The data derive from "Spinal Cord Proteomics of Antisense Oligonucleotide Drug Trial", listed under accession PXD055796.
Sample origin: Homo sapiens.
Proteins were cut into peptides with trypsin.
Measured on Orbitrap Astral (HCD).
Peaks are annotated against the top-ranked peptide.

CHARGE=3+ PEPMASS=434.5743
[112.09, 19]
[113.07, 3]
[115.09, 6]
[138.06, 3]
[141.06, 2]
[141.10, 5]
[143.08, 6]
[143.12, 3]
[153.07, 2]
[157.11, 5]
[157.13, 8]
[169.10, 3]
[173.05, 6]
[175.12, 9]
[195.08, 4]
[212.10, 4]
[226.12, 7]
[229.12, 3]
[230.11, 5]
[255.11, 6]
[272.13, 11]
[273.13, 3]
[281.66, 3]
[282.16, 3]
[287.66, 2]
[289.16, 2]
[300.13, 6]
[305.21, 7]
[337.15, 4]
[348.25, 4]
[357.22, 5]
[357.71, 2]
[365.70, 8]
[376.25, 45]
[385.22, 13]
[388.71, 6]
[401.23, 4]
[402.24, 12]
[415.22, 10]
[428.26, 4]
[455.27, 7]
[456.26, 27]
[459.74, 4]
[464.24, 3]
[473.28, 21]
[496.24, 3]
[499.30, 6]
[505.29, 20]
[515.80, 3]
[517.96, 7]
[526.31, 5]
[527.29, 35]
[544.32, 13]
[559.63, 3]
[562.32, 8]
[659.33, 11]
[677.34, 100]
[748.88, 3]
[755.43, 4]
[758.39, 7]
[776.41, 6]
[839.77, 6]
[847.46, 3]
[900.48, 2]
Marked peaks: none
Leading candidate: no reliable match